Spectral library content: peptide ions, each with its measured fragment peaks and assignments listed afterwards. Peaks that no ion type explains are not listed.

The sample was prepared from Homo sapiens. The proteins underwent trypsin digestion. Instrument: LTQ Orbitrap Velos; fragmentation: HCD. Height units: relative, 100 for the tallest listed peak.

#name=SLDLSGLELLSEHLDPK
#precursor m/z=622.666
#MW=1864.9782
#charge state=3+
(101.1074,2) [imm K];
(110.0712,4) [imm H];
(129.1019,12) [y1-H2O];
(130.0860,3) [y1-NH3];
(143.1175,4) [int. GL-CO];
(147.1124,9) [y1];
(171.1121,4) [int. GL];
(173.1279,100) [a2];
(183.1124,2) [b2-H2O];
(201.1226,47) [b2];
(215.1386,1) [int. LE-CO];
(226.1540,9) [y2-H2O];
(229.1175,10) [int. LD];
(240.1336,2) [int. LSG-H2O];
(243.1329,3) [int. LE];
(244.1647,61) [y2];
(258.1441,5) [int. LSG];
(298.1386,3) [b3-H2O];
(300.1537,4) [int. GLE];
(316.1489,28) [b3];
(354.1402,2) [int. SEH];
(359.1918,4) [y3];
(366.1758,6) [int. HLD];
(373.1693,3) [int. DLSG];
(387.1858,4) [int. SGLE];
(413.2374,1) [int. GLEL];
(467.2241,2) [int. LSEH];
(472.2753,2) [y4];
(495.2191,2) [int. EHLD];
(609.3336,3) [y5];
(738.3759,2) [y6];
(825.4055,9) [y7];
(938.4865,8) [y8];
(1051.5724,7) [y9];
(1180.6115,3) [y10]
//
Est. probability: 99%

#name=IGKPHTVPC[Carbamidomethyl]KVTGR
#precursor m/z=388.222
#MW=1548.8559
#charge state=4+
(110.0714,50) [imm H];
(112.0870,8) [imm R-NH3];
(133.0429,8) [imm C(cam)];
(141.1020,9) [b3-H2O++];
(158.0924,9) [y1-NH3];
(171.1123,7) [b2];
(175.1187,49) [y1];
(232.1399,18) [y2];
(316.1608,8) [y3-NH3];
(333.1874,95) [y3];
(336.1676,11) [int. PHT];
(386.1848,17) [int. PC[Carbamidomethyl]K];
(409.2202,31) [y7++];
(417.8922,7) [y11+++];
(420.2350,11) [int. GKPH];
(432.2555,100) [y4];
(435.2332,18) [int. PHTV];
(560.3499,39) [y5];
(568.8018,7) [y10-H2O++];
(577.8064,9) [y10++];
(626.3322,19) [y11++];
(720.3799,20) [y6];
(733.4324,10) [b7];
(817.4329,63) [y7];
(916.5026,10) [y8];
(999.5328,13) [y9-H2O];
(1017.5470,22) [y9]
//
Est. probability: 99%

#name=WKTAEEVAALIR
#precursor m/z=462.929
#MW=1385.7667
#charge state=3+
(102.0550,26) [imm E];
(158.0915,5) [b2++];
(159.0911,22) [imm W];
(175.1183,46) [y1];
(256.1651,7) [int. AAL];
(271.1758,21) [y2-NH3];
(288.2014,22) [y2];
(298.1541,12) [b2-NH3];
(315.1806,7) [b2];
(401.2852,35) [y3];
(431.1763,12) [int. TAEE];
(472.3216,74) [y4];
(543.3588,100) [y5];
(616.3085,5) [b5];
(642.4268,17) [y6];
(745.3467,16) [b6]
//
Est. probability: 99%

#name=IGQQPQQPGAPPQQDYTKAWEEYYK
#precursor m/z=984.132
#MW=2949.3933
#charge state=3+
(101.0710,83) [imm Q];
(129.1017,19) [y1-H2O];
(136.0752,27) [imm Y];
(147.1122,17) [y1];
(159.0913,11) [imm W];
(171.1118,10) [b2];
(226.1179,77) [int. PGA];
(271.1759,12) [a3];
(299.1705,63) [b3];
(310.1747,20) [y2];
(314.1439,31) [int. GQQ];
(323.1681,28) [int. PPQ];
(354.1758,100) [int. QQP];
(410.1980,12) [b4-NH3];
(427.2284,67) [b4];
(473.2375,15) [y3];
(579.2851,44) [int. PQQPGA];
(602.2731,15) [y4];
(652.3373,14) [b6];
(763.3695,16) [b7-NH3];
(780.3961,33) [b7];
(973.4474,33) [y15++];
(988.4309,12) [y7];
(1005.5061,14) [b10];
(1086.0026,11) [y18++];
(1848.8466,16) [y14];
(1945.8785,31) [y15]
//
Est. probability: 90%

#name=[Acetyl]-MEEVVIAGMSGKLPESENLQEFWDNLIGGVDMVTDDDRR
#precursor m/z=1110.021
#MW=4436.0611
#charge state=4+
(102.0549,6) [imm E];
(104.0527,5) [imm M];
(146.0628,7) [a1];
(174.0578,16) [b1];
(175.1181,7) [y1];
(186.1228,8) [int. GK];
(199.1064,4) [int. PE-CO];
(227.1017,6) [int. PE];
(241.0807,6) [int. EE-H2O];
(259.0914,36) [int. EE];
(273.1541,7) [int. SGK];
(303.0994,27) [b2];
(331.2184,24) [y2];
(358.1589,5) [int. EEV];
(386.2372,5) [int. SGKL];
(432.1412,81) [b3];
(446.2443,8) [y3];
(503.2141,6) [a4];
(504.2257,5) [y8++];
(531.2093,100) [b4];
(557.2181,5) [int. PESEN];
(561.2700,9) [y4];
(630.2769,72) [b5];
(668.2972,10) [y12++];
(670.2958,5) [int. PESENL];
(743.3602,30) [b6];
(814.3976,13) [b7];
(838.4041,13) [y15++];
(871.4173,11) [b8];
(895.9136,6) [y16++];
(988.9557,10) [y17++];
(1007.4510,9) [y8];
(1062.4907,13) [y18++];
(1118.5033,4) [y19-NH3++];
(1127.0117,12) [y19++];
(1182.5349,7) [y20-NH3++];
(1191.0364,11) [y20++];
(1208.5544,4) [y32+++];
(1247.5756,4) [y21++];
(1304.5978,6) [y22++];
(1369.6718,3) [b13-H2O];
(1387.6898,21) [b13];
(1412.6443,5) [y24++];
(1517.1783,7) [y26-NH3++];
(1525.6893,25) [y26++];
(1582.2233,4) [y27++];
(1582.7323,11) [y27++ 13C];
(1675.7981,5) [y15]
//
Est. probability: 99%